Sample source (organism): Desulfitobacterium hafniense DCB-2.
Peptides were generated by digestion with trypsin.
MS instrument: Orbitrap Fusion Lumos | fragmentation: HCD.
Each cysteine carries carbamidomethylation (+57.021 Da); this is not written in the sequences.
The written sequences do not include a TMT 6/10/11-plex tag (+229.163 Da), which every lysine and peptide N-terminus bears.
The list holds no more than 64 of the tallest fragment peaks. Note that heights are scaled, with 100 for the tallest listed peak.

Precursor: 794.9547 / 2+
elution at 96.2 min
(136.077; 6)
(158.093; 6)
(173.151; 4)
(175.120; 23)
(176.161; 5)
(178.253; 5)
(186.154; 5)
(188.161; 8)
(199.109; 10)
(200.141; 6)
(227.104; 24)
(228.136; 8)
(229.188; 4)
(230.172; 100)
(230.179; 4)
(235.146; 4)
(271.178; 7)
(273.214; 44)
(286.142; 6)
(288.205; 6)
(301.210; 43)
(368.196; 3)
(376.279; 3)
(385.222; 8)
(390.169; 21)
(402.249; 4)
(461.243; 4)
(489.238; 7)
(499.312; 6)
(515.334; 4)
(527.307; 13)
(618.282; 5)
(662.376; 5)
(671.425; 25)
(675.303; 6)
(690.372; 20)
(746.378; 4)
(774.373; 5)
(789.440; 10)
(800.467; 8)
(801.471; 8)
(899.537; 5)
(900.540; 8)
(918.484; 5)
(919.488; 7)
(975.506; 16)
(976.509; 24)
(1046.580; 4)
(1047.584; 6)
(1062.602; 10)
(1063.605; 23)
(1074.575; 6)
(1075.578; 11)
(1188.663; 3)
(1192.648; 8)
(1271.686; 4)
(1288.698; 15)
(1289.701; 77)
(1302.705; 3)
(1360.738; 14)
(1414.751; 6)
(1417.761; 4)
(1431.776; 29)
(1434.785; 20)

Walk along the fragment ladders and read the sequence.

Precursor m/z 794.9547, charge 2+, neutral mass 1587.895 Da.

The y-ion series, read from the C-terminus, with a start of 19.018 (water plus a proton):
y1 175.120: +156.102 = R
y2 288.205: +113.085 = L/I
y3 402.249: +114.044 = N
y4 515.334: +113.085 = L/I
y? 671.425: +156.091 = possibly R, or G + V (order not shown)
y? 800.467: +129.042 = E
y? 899.537: +99.070 = V
y? 1062.602: +163.065 = Y
y? 1288.698: +226.096 = possibly E + P (order not shown)
Gap between the last y ion and the whole peptide (MH+): 300.20 = A with the terminal +229.16

Take a proton (1.007) as the start and read the b series from the N-terminus:
b1 301.210: +300.203 = A with the terminal +229.16
b3 527.307: +226.097 = possibly E + P (order not shown)
b4 690.372: +163.065 = Y
b5 789.440: +99.068 = V
b6 918.484: +129.044 = E
b7 975.506: +57.022 = G
b8 1074.575: +99.069 = V

The steps fix A<226.097>YVEGVLNLR, where a mass stands for residues that they leave open. Leu and Ile weigh the same, so both are written L.

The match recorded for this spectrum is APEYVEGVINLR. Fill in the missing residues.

The gap of 226.097 is PE, calculated 226.095.
Its calculated mass is 1587.882 Da, and the precursor gives 1587.895.

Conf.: secure
Matched peaks:
cleaved tag: 230.172
a1: 273.214
b1: 301.210
y6: 671.425
y1: 175.120
int. PEY: 390.169
b4: 690.372
b7: 975.506
y11: 1288.698
b3: 527.307
b5: 789.440
y9: 1062.602
y3-NH3: 385.222
y7: 800.467
int. PEYV: 489.238
y2-NH3: 271.178
imm(Y): 136.077
int. VEG: 286.142
b8: 1074.575
y2: 288.205
int. PEYVEG: 675.303
y1-NH3: 158.093
a3: 499.312
y8: 899.537
b6: 918.484
a4: 662.376
int. PEYVE: 618.282
a8: 1046.580
y4: 515.334
y3: 402.249